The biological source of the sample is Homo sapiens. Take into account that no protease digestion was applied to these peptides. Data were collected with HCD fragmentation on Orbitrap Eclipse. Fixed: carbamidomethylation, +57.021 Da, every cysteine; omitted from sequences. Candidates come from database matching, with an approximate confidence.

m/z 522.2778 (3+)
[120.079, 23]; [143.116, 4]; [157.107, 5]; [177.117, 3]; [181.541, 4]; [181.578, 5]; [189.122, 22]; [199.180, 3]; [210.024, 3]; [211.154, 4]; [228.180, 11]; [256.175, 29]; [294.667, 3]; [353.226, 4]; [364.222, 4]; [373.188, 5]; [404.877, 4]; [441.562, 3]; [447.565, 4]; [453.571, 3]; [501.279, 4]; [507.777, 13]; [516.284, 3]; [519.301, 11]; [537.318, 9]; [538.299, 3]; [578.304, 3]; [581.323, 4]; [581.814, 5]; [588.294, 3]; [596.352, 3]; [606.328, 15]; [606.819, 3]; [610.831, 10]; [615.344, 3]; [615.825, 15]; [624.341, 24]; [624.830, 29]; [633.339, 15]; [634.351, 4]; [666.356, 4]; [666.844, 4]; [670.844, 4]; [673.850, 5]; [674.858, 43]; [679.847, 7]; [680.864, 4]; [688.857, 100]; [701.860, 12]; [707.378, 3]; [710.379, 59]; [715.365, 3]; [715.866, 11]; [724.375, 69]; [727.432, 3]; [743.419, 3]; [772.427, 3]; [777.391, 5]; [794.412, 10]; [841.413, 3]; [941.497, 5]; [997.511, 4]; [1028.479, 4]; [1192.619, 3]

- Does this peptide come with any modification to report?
  No modifications to list.

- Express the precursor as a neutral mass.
  1563.812 Da, which is the difference m/z − 1.00728 multiplied by 3.

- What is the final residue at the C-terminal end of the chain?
  Valine, i.e. V.

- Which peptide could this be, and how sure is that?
  RVPPSSFSRFSQAV
Match confidence: confident, 99%

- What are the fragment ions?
  120.079 → b2-NH3^2
177.117 → b3^2
189.122 → y2
228.180 → a2
256.175 → b2
353.226 → b3
507.777 → b9^2
516.284 → precursor-H2O^3
519.301 → b5-H2O
537.318 → b5
581.323 → b10^2
596.352 → a6
606.328 → b6-H2O
615.825 → b11-H2O^2
624.341 → b6
624.830 → b11^2
679.847 → b12-H2O^2
688.857 → b12^2
707.378 → y6
715.365 → b13-H2O^2
715.866 → b13-NH3^2
724.375 → b13^2
777.391 → y7-NH3
794.412 → y7
841.413 → b8-NH3
941.497 → y8
997.511 → b9-NH3

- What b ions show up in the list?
  b2, b3, b5, b6, b9, b10, b11, b12 and b13.

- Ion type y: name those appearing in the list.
  y2, y6, y7 and y8.

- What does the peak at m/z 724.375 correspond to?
  m/z 724.375 corresponds to b13^2, i.e. the first 13 residues (RVPPSSFSRFSQA), charge 2+.